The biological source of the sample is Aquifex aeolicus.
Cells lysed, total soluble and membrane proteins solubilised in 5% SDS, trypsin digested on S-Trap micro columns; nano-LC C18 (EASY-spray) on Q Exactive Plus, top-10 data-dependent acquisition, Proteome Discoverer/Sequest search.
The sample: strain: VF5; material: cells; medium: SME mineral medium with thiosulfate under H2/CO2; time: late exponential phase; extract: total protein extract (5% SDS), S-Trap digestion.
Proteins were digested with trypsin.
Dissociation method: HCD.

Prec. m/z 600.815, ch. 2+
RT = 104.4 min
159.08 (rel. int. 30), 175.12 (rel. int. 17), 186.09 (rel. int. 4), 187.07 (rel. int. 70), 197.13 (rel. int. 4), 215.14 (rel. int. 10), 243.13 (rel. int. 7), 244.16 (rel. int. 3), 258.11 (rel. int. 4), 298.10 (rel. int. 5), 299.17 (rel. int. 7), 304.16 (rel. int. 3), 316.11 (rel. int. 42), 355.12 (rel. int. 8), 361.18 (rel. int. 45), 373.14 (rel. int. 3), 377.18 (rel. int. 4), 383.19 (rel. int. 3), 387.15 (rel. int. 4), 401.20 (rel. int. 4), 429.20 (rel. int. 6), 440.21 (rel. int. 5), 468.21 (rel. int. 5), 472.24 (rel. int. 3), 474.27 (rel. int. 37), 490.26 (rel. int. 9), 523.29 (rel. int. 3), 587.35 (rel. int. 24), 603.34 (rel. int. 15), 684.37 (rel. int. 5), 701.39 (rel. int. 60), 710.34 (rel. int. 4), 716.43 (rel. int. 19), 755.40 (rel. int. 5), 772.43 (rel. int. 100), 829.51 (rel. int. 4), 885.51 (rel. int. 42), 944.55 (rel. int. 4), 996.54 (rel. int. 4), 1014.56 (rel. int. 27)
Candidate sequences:
1. GEELANLIGER (99%)
Mods: none
Formula: C50H85N15O19
Calculated mass: 1199.6146 Da
Matched intensity: 85%
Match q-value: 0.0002
Protein match: Peptidoglycan associated lipoprotein (pal, O67903)
Protein positions: 180-190
Protein's organism: Aquifex aeolicus
Peak identities: y_1+ (175.12), y_2+ (304.16), y_3+ (361.18), y_4+ (474.27), y_5+ (587.35), y_6+ (701.39), y_7+ (772.43), y_8+ (885.51), y_9+ (1014.56), b_2+ (187.07), b_3+ (316.11), b_4+ (429.20), y_6-NH3+ (684.37), y_7-NH3+ (755.40), y_9-H2O+ (996.54), b_3-H2O+ (298.10), b_7-NH3+ (710.34), a_2+ (159.08), a_4+ (401.20), internal AN (186.09), internal EL-CO (215.14), internal EL (243.13), internal LAN (299.17)